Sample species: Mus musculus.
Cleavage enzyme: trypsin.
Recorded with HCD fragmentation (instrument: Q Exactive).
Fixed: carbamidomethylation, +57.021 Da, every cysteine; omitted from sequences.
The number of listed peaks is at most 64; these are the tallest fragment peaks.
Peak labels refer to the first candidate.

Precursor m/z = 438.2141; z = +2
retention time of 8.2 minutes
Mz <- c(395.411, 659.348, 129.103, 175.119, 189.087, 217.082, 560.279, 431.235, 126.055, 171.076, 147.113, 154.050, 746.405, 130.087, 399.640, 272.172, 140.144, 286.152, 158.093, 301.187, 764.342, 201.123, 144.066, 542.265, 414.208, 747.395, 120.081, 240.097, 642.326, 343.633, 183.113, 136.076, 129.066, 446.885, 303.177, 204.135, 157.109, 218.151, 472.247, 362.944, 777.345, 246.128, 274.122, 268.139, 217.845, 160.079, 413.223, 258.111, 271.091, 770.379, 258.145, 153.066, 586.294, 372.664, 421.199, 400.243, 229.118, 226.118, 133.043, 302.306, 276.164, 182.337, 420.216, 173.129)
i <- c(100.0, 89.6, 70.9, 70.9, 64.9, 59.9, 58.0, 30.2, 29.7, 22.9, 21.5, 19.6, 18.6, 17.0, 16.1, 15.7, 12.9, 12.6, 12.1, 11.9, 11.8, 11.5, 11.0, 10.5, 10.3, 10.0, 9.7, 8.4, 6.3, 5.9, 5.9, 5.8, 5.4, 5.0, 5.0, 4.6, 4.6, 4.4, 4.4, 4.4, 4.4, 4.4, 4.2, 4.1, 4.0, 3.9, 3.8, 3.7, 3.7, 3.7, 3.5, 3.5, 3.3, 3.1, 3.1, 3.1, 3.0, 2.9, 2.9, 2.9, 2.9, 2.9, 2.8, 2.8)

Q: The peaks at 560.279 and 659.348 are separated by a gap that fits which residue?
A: The distance between the peaks is 99.069, which fits the residue mass of valine (V), 99.068.

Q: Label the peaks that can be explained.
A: 175.12 = y1 | 303.18 = y2 | 431.24 = y3 | 560.28 = y4 | 659.35 = y5 | 217.08 = b2 | 157.11 = y1-H2O | 158.09 = y1-NH3 | 286.15 = y2-NH3 | 413.22 = y3-H2O | 414.21 = y3-NH3 | 542.27 = y4-H2O | 642.33 = y5-NH3 | 770.38 = y6-H2O | 189.09 = a2 | 201.12 = internal EV-CO | 229.12 = internal EV | 240.10 = internal EQ-H2O | 258.11 = internal EQ

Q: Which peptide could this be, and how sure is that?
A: SEVEQQR (prob. 0.99)